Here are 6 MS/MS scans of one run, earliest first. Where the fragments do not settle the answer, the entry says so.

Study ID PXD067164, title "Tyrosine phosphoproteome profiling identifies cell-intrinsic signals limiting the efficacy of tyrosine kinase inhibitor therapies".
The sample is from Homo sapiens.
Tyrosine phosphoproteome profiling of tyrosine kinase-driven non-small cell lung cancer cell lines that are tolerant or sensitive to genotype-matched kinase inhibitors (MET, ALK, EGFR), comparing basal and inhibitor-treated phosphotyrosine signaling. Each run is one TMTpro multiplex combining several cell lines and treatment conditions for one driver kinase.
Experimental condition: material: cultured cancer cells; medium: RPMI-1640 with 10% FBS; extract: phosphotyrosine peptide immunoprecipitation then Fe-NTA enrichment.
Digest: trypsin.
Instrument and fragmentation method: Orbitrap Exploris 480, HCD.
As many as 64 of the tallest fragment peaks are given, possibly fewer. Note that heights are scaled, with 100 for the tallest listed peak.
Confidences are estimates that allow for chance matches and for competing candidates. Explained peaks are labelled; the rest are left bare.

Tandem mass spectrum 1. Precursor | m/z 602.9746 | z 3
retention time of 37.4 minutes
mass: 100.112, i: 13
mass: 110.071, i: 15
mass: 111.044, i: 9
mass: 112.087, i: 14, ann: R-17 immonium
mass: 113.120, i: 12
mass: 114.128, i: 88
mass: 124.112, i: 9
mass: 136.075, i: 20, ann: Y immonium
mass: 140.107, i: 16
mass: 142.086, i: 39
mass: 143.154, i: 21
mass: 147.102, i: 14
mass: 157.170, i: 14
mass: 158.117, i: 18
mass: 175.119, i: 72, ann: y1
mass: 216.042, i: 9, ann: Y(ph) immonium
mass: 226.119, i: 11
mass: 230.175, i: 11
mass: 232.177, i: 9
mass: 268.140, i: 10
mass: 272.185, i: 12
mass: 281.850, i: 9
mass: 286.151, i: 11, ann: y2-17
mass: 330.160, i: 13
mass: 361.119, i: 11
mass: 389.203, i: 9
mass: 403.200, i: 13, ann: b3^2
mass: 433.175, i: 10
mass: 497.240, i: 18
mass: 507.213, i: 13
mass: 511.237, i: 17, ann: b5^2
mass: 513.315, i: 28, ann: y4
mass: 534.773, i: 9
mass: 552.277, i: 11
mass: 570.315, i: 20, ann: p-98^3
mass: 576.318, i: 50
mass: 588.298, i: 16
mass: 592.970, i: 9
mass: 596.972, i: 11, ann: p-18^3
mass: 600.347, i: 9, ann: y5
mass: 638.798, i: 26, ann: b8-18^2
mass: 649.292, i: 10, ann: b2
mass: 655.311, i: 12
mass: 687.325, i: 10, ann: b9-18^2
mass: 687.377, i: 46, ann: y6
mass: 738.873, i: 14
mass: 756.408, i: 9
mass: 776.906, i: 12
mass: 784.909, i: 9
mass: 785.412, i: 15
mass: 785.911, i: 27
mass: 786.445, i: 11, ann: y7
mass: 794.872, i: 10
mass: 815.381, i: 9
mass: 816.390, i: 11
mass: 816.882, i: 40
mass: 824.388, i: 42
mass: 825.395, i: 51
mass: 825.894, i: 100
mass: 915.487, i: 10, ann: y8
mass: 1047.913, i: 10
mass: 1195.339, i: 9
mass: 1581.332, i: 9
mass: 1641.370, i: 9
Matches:
#1 (tmtpro)-TY(ph)RSEVSSPIQR | 99%
Modifications: a TMTpro tag on the N-terminus and phosphorylation on Y2 | Theoretical neutral mass: 1805.8998 Da | Bonds covered: 8 of 11 | From protein: Pleckstrin homology domain-containing family A member 5 (PLEKHA5, Q9HAU0)

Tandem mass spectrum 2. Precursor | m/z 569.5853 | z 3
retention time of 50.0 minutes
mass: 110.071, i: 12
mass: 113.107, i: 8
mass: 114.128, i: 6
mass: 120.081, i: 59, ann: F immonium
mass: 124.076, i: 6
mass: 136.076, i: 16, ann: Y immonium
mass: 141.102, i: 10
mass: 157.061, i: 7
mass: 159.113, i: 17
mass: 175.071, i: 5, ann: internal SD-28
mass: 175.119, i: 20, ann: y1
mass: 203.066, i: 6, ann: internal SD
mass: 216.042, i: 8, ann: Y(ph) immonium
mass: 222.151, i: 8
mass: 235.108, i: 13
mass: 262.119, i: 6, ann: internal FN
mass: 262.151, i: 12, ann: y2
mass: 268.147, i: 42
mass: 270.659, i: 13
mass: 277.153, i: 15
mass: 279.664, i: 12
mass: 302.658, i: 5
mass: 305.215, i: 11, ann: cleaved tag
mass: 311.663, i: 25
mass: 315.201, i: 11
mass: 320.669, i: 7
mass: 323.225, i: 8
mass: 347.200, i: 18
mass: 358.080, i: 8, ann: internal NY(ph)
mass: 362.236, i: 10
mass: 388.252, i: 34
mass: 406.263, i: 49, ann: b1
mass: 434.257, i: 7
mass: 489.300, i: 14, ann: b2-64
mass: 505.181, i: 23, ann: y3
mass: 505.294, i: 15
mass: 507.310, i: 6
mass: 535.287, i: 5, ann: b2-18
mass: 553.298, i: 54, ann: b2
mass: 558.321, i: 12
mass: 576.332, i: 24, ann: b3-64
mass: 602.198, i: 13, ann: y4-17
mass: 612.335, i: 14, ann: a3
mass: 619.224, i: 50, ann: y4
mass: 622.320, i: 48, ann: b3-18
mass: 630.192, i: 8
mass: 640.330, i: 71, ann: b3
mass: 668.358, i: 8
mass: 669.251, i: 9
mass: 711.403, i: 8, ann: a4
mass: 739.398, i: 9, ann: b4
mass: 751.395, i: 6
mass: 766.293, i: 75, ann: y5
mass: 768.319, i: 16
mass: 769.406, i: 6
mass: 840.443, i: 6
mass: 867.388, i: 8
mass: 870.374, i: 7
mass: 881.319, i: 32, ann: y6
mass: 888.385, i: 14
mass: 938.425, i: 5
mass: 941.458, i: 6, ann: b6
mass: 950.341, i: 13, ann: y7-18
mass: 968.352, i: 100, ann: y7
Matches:
#1 (tmtpro)-TM(ox)SVSDFNY(ph)SR | 99%
Modifications: a TMTpro tag on the N-terminus, oxidation on M2 and phosphorylation on Y9 | Theoretical neutral mass: 1705.7343 Da | Bonds covered: 10 of 10 | From protein: Erbin (ERBIN, Q96RT1)

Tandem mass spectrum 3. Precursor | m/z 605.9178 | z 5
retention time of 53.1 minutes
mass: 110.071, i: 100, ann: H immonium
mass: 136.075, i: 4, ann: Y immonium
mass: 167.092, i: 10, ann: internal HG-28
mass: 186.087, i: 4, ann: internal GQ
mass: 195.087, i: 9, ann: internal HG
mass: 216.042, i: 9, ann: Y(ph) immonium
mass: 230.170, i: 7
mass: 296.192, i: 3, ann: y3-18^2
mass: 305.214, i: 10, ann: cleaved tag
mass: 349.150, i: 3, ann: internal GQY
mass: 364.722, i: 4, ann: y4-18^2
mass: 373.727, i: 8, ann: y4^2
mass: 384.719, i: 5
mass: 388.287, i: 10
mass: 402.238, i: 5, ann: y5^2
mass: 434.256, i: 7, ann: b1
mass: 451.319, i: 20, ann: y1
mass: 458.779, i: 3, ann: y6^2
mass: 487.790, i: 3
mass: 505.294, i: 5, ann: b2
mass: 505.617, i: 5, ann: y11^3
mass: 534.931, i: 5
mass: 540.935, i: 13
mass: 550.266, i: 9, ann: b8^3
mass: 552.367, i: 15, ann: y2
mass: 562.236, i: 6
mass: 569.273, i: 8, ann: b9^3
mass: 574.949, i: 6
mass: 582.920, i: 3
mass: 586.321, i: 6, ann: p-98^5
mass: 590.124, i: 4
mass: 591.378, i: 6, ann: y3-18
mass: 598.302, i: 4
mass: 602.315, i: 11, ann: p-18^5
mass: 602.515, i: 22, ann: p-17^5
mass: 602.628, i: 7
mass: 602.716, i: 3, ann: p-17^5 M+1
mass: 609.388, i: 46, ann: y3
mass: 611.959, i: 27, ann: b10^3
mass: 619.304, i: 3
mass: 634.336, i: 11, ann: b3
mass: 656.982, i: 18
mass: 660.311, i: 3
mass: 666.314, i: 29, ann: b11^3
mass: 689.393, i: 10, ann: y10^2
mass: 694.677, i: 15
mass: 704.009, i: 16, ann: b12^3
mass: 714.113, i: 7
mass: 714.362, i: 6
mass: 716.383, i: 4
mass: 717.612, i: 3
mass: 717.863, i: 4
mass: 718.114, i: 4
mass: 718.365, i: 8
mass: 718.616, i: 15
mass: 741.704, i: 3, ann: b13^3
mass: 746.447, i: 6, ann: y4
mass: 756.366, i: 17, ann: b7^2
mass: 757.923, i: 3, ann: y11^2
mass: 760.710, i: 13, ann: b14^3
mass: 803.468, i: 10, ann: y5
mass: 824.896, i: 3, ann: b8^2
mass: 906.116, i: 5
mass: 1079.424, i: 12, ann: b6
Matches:
#1 (tmtpro)-EAEY(ph)SDK(tmtpro)HGQYLIGHGTK(tmtpro) | 98%
Modifications: a TMTpro tag on the N-terminus, phosphorylation on Y4, a TMTpro tag on K7 and a TMTpro tag on K18 | Theoretical neutral mass: 3024.5528 Da | Bonds covered: 15 of 17 | From protein: Ephrin type-B receptor 4 (EPHB4, P54760)

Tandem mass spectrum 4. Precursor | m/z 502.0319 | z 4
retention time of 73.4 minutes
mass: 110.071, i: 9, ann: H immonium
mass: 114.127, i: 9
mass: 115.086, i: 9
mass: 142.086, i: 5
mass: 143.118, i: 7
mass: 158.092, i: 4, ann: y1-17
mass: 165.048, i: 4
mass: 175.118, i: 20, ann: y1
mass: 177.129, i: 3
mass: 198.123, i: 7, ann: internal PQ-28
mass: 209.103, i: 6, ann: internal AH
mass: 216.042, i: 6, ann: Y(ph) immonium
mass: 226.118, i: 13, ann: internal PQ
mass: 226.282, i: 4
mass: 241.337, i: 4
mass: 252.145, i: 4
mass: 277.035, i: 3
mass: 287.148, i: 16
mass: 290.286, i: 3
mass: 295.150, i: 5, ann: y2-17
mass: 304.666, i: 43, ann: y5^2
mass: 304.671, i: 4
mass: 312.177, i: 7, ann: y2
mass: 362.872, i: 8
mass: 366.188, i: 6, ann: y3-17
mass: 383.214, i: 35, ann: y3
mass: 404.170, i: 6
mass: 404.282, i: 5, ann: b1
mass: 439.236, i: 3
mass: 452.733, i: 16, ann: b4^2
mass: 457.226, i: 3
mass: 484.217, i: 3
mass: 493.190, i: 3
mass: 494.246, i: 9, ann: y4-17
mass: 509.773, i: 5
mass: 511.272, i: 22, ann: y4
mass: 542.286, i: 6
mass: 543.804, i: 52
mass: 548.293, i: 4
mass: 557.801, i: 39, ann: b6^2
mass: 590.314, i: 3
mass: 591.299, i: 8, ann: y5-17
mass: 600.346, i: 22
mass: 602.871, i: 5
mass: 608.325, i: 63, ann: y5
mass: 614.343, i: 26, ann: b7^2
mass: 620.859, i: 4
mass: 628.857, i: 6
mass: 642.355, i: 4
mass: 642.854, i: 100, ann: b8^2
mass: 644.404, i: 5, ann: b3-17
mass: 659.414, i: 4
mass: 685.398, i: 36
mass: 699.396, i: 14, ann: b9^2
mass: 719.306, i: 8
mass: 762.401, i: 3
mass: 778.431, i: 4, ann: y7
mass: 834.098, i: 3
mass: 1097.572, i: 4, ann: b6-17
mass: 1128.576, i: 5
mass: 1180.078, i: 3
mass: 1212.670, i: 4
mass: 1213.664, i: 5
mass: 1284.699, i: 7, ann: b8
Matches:
#1 (tmtpro)-VTRY(ph)PILGIPQAHR | 99%
Modifications: a TMTpro tag on the N-terminus and phosphorylation on Y4 | Theoretical neutral mass: 2004.0995 Da | Bonds covered: 10 of 13 | From protein: Mitotic interactor and substrate of PLK1 (MISP, Q8IVT2)

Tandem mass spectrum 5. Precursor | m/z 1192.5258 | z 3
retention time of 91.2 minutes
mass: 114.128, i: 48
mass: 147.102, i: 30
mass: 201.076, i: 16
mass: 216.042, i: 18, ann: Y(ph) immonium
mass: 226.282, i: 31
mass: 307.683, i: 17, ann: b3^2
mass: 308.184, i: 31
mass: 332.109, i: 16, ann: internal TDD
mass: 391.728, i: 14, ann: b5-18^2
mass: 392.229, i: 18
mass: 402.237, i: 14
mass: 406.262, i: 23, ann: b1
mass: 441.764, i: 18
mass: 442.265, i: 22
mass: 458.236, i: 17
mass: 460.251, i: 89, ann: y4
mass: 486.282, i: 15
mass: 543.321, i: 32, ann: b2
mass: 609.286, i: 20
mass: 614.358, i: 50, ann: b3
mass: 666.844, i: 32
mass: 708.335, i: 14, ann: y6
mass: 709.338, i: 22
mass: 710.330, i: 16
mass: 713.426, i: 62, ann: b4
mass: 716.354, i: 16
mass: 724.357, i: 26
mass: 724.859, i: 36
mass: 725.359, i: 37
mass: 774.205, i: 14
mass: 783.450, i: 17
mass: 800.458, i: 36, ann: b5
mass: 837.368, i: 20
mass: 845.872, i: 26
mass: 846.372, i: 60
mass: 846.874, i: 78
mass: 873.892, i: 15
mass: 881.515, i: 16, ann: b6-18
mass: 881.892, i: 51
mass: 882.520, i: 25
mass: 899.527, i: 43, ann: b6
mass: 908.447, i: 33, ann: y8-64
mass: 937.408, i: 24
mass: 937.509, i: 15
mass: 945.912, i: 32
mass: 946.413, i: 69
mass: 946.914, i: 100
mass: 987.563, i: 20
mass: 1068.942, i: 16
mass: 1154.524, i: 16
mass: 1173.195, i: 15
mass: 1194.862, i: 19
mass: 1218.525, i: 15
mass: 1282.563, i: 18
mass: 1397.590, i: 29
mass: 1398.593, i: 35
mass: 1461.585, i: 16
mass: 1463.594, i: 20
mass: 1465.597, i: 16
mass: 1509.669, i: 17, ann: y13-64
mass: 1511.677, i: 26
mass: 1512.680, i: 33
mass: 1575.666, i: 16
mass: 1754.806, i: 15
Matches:
#1 (tmtpro)-THAVSVSETDDY(ph)AEIIDEEDTYTM(ox)PSTR | 45%
#2 (tmtpro)-THAVSVSETDDYAEIIDEEDTY(ph)TM(ox)PSTR | 35%
Too few site-determining ions to place the modification firmly.

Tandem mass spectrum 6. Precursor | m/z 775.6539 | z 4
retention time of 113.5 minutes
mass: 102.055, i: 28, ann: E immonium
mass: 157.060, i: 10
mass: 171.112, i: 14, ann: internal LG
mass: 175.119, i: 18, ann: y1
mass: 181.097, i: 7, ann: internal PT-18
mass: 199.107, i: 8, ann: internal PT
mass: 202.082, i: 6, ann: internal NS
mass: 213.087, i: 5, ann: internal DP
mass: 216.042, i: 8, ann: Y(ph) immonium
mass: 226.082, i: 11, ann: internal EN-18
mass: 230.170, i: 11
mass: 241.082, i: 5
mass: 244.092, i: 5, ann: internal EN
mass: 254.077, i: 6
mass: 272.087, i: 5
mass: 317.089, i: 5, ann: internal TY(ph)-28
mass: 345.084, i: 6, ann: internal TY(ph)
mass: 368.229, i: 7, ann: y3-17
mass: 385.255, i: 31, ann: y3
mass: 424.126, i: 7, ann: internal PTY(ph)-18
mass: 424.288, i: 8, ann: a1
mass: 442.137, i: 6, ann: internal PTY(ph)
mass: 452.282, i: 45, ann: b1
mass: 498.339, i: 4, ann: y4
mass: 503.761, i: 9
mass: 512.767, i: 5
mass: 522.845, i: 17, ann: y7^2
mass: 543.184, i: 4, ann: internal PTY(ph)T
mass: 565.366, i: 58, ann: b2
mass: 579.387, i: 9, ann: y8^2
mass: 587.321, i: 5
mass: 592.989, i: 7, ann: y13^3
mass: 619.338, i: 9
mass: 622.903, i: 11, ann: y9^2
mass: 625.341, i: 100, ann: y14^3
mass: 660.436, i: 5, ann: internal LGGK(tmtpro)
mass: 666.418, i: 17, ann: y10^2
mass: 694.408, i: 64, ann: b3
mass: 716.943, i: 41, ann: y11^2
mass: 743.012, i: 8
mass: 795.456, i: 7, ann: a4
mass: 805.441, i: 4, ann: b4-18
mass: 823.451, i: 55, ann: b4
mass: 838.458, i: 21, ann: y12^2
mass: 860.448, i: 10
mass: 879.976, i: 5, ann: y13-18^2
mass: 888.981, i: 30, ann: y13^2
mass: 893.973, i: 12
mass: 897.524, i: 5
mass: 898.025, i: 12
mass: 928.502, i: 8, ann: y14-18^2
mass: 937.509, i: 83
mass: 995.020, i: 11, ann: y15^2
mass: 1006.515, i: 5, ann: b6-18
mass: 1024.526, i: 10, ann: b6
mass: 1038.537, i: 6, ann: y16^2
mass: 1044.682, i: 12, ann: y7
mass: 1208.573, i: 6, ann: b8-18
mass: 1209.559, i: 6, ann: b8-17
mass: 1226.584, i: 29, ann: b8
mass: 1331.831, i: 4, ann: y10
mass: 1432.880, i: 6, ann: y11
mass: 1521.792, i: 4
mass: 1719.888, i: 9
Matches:
#1 (tmtpro)-FLEENSSDPTY(ph)TSSLGGK(tmtpro)IPIR | 98%
Modifications: a TMTpro tag on the N-terminus, phosphorylation on Y11 and a TMTpro tag on K18 | Theoretical neutral mass: 3098.5822 Da | Bonds covered: 17 of 21 | From protein: Ephrin type-B receptor 4 (EPHB4, P54760)